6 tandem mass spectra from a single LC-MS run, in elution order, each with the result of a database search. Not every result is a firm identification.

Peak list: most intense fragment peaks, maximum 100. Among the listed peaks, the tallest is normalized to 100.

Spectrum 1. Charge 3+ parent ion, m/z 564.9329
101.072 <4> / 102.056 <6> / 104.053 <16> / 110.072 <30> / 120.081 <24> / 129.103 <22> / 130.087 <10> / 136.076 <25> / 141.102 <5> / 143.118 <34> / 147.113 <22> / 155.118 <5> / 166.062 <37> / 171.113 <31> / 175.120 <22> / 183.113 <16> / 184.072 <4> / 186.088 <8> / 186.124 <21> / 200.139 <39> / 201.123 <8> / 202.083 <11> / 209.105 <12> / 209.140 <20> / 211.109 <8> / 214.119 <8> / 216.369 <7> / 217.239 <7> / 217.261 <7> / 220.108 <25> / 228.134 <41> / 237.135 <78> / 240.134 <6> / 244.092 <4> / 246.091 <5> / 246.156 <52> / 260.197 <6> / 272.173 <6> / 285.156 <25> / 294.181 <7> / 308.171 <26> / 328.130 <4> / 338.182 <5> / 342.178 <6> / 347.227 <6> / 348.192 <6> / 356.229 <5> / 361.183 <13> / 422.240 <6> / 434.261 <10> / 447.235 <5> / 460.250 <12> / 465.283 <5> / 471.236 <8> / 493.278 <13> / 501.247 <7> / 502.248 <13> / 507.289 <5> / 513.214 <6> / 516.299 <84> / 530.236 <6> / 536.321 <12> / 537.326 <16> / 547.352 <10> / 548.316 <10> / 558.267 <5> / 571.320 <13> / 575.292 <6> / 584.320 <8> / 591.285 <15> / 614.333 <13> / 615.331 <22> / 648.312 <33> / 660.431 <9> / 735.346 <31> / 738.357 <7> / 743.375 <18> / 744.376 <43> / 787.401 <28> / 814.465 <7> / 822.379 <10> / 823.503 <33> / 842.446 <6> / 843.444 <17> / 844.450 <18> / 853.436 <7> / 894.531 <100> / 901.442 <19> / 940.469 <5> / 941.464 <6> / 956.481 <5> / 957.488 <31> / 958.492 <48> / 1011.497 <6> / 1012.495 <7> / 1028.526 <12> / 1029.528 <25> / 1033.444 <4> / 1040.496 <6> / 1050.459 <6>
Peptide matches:
1) INMNGINNSSGMVDAR - 0.99
Modifications: none; Monoisotopic mass: 1691.7719 Da; Protein: Ubiquitin-conjugating enzyme E2 variant 2 (UBE2V2, Q15819); Position in protein: 86-101; Residues whose order the peaks leave open: I1-N2, M3-G5
Annotation: 175.12 is y1, 246.16 is y2, 361.18 is y3, 460.25 is y4, 591.29 is y5, 648.31 is y6, 735.35 is y7, 822.38 is y8, 1050.46 is y10, 228.13 is b2, 530.24 is b5, 1033.44 is y10-17, 211.11 is b2-17, 513.21 is b5-17, 200.14 is a2, 502.25 is a5, 104.05 is imm. M
Further peaks fit a co-eluting peptide: VHAYIISSLK [z=2] - 147.11 is y1, 237.14 is b2, 260.20 is y2, 308.17 is b3, 347.23 is y3, 434.26 is y4, 471.24 is b4, 584.32 is b5, 660.43 is y6, 894.53 is y8

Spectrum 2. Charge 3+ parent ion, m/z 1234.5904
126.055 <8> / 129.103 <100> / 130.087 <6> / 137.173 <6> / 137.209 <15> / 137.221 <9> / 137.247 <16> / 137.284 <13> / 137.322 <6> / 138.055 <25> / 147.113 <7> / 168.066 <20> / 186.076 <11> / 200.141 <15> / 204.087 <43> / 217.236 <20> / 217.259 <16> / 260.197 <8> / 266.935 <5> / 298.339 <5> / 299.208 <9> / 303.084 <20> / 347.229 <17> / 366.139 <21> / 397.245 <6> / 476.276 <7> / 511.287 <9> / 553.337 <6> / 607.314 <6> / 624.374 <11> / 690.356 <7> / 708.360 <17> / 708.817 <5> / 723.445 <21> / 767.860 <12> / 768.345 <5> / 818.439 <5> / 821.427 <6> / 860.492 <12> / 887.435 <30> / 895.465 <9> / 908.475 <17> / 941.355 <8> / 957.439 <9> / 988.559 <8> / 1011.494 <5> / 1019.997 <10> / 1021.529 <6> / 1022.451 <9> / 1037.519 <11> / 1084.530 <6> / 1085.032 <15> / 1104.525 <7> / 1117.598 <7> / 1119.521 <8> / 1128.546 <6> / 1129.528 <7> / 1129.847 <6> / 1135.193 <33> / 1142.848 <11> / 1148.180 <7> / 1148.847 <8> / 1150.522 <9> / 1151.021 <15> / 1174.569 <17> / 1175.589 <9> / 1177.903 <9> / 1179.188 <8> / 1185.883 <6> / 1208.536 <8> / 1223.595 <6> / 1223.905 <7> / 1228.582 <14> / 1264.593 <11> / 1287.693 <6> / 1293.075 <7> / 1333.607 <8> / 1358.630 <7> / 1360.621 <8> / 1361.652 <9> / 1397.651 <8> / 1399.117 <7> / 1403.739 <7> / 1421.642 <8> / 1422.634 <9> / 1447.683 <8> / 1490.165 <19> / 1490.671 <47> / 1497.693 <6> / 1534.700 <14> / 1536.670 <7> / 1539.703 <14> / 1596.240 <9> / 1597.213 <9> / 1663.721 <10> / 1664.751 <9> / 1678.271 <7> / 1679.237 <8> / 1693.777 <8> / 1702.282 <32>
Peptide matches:
1) VAKPDLVHQEAVDKEESYESSGEHESLTMESLK - 0.99
Modifications: none; Monoisotopic mass: 3700.7414 Da; Protein: Microtubule-associated protein 2 (MAP2, P11137); Position in protein: 1114-1146; Residues whose order the peaks leave open: V1-K3, P4-D5, A11-V12, K14-E16, S17-Y18, G22-E23
Annotation: 147.11 is y1, 260.20 is y2, 347.23 is y3, 476.28 is y4, 607.31 is y5, 708.36 is y6, 821.43 is y7, 908.48 is y8, 1037.52 is y9, 1174.57 is y10, 1360.62 is y12, 1447.68 is y13, 1534.70 is y14, 767.86 is y14(2+), 1663.72 is y15, 957.44 is y17(2+), 1150.52 is y20(2+), 1293.08 is y23(2+), 1421.64 is y25(2+), 1490.17 is y26(2+), 1539.70 is y27(2+), 1596.24 is y28(2+), 1702.28 is y30(2+), 1135.19 is y30(3+), 299.21 is b3, 511.29 is b5, 624.37 is b6, 723.45 is b7, 860.49 is b8, 988.56 is b9, 1117.60 is b10, 1287.69 is b12, 1020.00 is b18(2+), 1084.53 is b19(2+), 1264.59 is b23(2+), 1397.65 is b25(2+), 1497.69 is b27(2+), 1678.27 is b30(2+), 129.10 is y1-18, 130.09 is y1-17, 690.36 is y6-18, 1693.78 is y30-17(2+), 1011.49 is b18-17(2+), 1119.52 is b20-17(2+), 1228.58 is parent-18(3+), 1085.03 is b19(2+) isotope, 1151.02 is y20(2+) isotope, 1490.67 is y26(2+) isotope

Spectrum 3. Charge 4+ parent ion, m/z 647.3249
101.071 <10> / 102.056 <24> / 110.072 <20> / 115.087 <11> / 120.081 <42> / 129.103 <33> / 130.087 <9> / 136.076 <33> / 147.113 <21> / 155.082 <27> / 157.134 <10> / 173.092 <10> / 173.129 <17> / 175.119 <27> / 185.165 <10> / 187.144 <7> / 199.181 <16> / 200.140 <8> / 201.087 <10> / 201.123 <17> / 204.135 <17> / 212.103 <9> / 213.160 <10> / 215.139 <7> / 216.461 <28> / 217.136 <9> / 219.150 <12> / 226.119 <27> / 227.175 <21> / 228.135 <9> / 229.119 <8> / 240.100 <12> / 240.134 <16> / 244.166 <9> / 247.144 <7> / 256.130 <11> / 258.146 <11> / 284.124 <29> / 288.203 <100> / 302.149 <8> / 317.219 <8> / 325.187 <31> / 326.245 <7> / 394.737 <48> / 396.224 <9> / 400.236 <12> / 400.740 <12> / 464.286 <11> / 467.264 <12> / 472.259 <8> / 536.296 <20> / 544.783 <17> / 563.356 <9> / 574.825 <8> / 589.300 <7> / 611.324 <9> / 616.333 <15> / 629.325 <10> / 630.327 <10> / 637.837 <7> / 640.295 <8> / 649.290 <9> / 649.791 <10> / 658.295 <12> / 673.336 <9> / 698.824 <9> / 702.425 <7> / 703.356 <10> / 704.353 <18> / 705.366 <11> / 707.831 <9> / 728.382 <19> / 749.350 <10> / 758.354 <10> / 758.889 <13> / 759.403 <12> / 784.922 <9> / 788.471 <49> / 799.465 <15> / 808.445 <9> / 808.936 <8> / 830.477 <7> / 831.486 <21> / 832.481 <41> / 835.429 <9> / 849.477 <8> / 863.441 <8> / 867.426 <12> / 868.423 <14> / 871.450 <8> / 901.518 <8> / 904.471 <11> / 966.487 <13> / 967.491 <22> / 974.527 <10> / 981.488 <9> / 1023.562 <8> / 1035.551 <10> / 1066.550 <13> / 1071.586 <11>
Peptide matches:
1) EKIEGC[Carbamidomethyl]HIC[Carbamidomethyl]TSVTPGEPQVFLGK - 0.99
Modifications: carbamidomethylation on C6 and carbamidomethylation on C9; Monoisotopic mass: 2585.2618 Da; Protein: Kinesin-like protein KIF21A (KIF21A, Q7Z4S6); Position in protein: 23-45; Residues whose order the peaks leave open: E1-K2, I3-S11, G15-E16, P17-Q18
Annotation: 147.11 is y1, 204.14 is y2, 317.22 is y3, 464.29 is y4, 563.36 is y5, 788.47 is y7, 394.74 is y7(2+), 974.53 is y9, 1071.59 is y10, 536.30 is y10(2+), 258.15 is b2, 658.30 is b11(2+), 707.83 is b12(2+), 758.35 is b13(2+), 129.10 is y1-18, 130.09 is y1-17, 240.13 is b2-18, 649.29 is b11-18(2+), 698.82 is b12-18(2+), 749.35 is b13-18(2+), 102.06 is a1, 256.13 is internal-TPG, 284.12 is internal-PGE, 325.19 is internal-PQV, 472.26 is internal-PQVF, 101.07 is imm. Q, 110.07 is imm. H, 120.08 is imm. F, 649.79 is b11-18(2+) isotope

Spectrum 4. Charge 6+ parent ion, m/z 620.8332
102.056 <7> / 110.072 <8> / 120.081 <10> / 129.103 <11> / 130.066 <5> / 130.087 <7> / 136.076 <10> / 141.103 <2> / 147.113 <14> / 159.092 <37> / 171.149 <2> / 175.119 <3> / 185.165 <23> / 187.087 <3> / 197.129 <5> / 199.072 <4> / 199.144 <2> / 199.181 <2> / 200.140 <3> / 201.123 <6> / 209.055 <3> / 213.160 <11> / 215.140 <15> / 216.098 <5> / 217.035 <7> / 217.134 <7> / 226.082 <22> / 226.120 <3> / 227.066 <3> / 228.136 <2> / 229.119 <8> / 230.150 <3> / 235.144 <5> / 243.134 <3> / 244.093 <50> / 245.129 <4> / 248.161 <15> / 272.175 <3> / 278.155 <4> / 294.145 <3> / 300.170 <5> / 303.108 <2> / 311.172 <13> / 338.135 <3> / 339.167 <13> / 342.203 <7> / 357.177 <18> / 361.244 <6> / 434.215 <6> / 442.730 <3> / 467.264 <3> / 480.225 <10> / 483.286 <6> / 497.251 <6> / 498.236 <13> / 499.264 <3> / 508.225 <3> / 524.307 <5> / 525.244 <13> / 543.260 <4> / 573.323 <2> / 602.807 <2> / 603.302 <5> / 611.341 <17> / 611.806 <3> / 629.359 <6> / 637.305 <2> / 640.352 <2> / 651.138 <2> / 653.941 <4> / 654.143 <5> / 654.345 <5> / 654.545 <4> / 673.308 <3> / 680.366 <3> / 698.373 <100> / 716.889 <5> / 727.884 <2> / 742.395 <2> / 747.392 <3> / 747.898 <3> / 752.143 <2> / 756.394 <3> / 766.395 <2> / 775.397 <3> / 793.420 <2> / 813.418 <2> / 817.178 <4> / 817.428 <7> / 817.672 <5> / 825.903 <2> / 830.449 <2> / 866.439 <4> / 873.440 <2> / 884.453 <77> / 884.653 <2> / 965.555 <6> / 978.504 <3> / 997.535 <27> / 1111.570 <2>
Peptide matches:
1) IVEIPFNSTNKYQLSIHKNPNTSEPQHLLVMK - 0.60
Annotation: 147.11 is y1, 278.16 is y2, 965.56 is y8, 483.29 is y8(2+), 747.39 is y13(2+), 213.16 is b2, 342.20 is b3, 129.10 is y1-18, 130.09 is y1-17, 185.17 is a2, 102.06 is imm. E, 110.07 is imm. H, 120.08 is imm. F, 136.08 is imm. Y, 747.90 is y13(2+) isotope
Further peaks fit a co-eluting peptide: ENLWSSYLTK [z=2] - 244.09 is b2, 248.16 is y2, 357.18 is b3, 361.24 is y3, 524.31 is y4, 543.26 is b4, 611.34 is y5, 698.37 is y6, 884.45 is y7, 997.54 is y8

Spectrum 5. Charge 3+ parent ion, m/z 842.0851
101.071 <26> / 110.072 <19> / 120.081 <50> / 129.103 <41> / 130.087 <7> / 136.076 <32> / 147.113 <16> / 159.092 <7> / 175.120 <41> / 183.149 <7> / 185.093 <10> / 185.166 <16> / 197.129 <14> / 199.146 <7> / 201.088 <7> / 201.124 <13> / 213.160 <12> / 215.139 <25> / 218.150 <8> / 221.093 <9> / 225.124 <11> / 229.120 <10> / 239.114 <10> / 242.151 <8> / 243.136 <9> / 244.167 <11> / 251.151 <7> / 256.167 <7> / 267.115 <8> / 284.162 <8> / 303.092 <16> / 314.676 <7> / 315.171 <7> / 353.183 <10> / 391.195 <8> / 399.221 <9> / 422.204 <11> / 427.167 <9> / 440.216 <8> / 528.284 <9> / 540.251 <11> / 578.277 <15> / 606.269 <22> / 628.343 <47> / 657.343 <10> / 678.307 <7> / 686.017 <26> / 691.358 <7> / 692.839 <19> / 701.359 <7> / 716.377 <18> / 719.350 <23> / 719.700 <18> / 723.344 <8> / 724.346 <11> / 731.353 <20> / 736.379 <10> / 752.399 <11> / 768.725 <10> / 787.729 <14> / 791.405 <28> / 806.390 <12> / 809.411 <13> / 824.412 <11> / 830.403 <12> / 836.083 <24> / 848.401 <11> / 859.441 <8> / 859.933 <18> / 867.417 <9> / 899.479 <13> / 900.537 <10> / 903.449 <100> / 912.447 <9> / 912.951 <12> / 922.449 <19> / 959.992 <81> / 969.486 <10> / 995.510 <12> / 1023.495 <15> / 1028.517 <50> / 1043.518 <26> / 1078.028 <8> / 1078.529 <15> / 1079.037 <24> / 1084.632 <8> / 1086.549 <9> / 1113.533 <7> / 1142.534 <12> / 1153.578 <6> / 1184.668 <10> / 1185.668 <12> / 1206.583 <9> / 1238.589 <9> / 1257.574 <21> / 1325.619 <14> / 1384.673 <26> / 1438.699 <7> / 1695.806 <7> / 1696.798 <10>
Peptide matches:
1) YGFTHLSTGELLREELASESER - 0.99
Modifications: none; Monoisotopic mass: 2523.2241 Da; Protein: Adenylate kinase isoenzyme 5 (AK5, Q9Y6K8); Position in protein: 400-421; Residues whose order the peaks leave open: G9-E10, L12-L16, A17-E19, S20-E21
Annotation: 175.12 is y1, 391.20 is y3, 678.31 is y6, 716.38 is y12(2+), 809.41 is y14(2+), 859.93 is y15(2+), 903.45 is y16(2+), 959.99 is y17(2+), 1028.52 is y18(2+), 1079.04 is y19(2+), 719.70 is y19(3+), 768.73 is y20(3+), 787.73 is y21(3+), 221.09 is b2, 606.27 is b5, 719.35 is b6, 806.39 is b7, 1206.58 is b11, 578.28 is a5, 691.36 is a6, 836.08 is parent-18(3+), 110.07 is imm. H, 120.08 is imm. F, 136.08 is imm. Y

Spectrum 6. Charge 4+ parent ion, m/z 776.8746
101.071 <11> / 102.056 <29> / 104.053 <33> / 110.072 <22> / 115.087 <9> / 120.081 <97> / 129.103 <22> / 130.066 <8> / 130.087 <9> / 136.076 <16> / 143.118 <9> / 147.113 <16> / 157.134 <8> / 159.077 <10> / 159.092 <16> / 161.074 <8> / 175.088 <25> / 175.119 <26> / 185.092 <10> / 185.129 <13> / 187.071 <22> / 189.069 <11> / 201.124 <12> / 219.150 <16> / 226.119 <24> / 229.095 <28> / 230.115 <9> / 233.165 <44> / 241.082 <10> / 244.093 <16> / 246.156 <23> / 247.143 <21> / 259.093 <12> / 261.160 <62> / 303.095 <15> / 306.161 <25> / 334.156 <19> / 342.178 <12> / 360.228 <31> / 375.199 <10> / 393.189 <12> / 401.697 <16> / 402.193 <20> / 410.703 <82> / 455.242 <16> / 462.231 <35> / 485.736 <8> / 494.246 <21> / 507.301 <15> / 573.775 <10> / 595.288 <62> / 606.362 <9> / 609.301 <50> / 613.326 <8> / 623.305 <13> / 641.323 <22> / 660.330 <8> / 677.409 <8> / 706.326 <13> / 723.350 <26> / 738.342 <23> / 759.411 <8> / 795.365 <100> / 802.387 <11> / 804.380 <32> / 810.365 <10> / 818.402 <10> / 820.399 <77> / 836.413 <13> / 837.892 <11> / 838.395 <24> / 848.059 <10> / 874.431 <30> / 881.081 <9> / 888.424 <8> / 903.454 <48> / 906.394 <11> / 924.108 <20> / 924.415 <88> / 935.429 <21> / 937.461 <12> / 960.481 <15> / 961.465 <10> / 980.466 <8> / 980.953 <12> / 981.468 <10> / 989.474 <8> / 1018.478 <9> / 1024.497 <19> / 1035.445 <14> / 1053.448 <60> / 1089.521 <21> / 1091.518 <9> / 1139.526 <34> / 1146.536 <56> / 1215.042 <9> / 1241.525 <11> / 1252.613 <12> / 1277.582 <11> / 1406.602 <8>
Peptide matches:
1) FLVFVANFDENDPKTFEGVDPQTTSMR - 0.99
Modifications: none; Monoisotopic mass: 3103.4597 Da; Protein: Rab GDP dissociation inhibitor alpha (GDI1, P31150); Position in protein: 143-169; Residues whose order the peaks leave open: F1-L2, N7-E17, G18-V19
Annotation: 175.12 is y1, 306.16 is y2, 393.19 is y3, 494.25 is y4, 595.29 is y5, 723.35 is y6, 820.40 is y7, 410.70 is y7(2+), 935.43 is y8, 1091.52 is y10, 261.16 is b2, 360.23 is b3, 507.30 is b4, 606.36 is b5, 677.41 is b6, 706.33 is y6-17, 802.39 is y7-18, 401.70 is y7-18(2+), 402.19 is y7-17(2+), 838.40 is y15-18(2+), 1241.53 is y22-17(2+), 233.17 is a2, 101.07 is imm. Q, 102.06 is imm. E, 104.05 is imm. M, 120.08 is imm. F
Further peaks fit a co-eluting peptide: AFVHWYVGEGMEEGEFSEAR [z=3] - 246.16 is y2, 375.20 is y3, 455.24 is b4, 462.23 is y4, 609.30 is y5, 641.32 is b5, 738.34 is y6, 795.37 is y7, 804.38 is b6, 903.45 is b7, 960.48 is b8, 1053.45 is y9, 1089.52 is b9, 1146.54 is b10, 1277.58 is b11

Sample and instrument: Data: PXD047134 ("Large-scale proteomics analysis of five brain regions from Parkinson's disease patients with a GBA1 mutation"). This sample is of Homo sapiens origin. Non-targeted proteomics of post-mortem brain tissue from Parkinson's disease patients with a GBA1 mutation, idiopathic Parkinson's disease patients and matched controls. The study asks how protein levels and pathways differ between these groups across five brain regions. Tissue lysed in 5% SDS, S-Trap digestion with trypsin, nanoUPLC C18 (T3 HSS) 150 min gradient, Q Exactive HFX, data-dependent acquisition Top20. Conditions of this sample: material: brain tissue; clinical group: idiopathic Parkinson's disease. Proteolytic enzyme: trypsin. Fragmentation | HCD.